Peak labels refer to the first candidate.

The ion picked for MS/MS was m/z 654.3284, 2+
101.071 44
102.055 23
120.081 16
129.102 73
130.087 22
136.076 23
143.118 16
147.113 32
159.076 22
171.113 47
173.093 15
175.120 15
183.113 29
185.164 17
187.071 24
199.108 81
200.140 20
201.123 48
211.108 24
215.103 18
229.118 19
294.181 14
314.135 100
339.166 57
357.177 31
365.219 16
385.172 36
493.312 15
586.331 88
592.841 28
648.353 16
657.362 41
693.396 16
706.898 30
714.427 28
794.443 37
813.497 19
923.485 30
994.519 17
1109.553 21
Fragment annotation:
Imm-E	102.055
Imm-F	120.081
y1-H2O	129.102
y1-NH3	130.087
y1	147.113
a2	171.113
b2	199.108
y2	294.181
b3	314.135
a4	357.177
y3	365.219
b4	385.172
y4	493.312
y6	693.396
y7	794.443
y8	923.485
y9	994.519
y10	1109.553
Proposed peptides:
* (fo)-AVDAETAEKAFK (85%)
Mods: formylation on the N-terminus
Molecular formula: C57H90N14O21
Theoretical neutral mass: 1306.6405 Da
Precursor mass error: +1.3 ppm
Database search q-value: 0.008
Source protein: Immunoglobulin G-binding protein G (spg, P06654)
Protein positions: 316-327
Protein's organism: Streptococcus sp.
Precursor neutral mass: 1306.642 Da
Residues whose order the peaks leave open: A1-V2, A7-E8

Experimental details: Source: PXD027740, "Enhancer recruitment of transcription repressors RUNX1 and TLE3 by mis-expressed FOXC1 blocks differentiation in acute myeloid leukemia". The sample analysed here came from Homo sapiens. The study asks how mis-expressed FOXC1 blocks monocyte/macrophage differentiation in acute myeloid leukemia. RIME (rapid immunoprecipitation mass spectrometry of endogenous protein) with a FOXC1 antibody versus an IgG isotype control was used to identify FOXC1 chromatin-associated interaction partners in the Fujioka AML cell line and in primary AML cells. Sample details: clinical group: acute myeloid leukemia; treatment: IgG isotype control pull-down; extract: RIME immunoprecipitate. Cleavage enzyme: trypsin. The mass spectrometer used was Q Exactive, with HCD as the fragmentation method.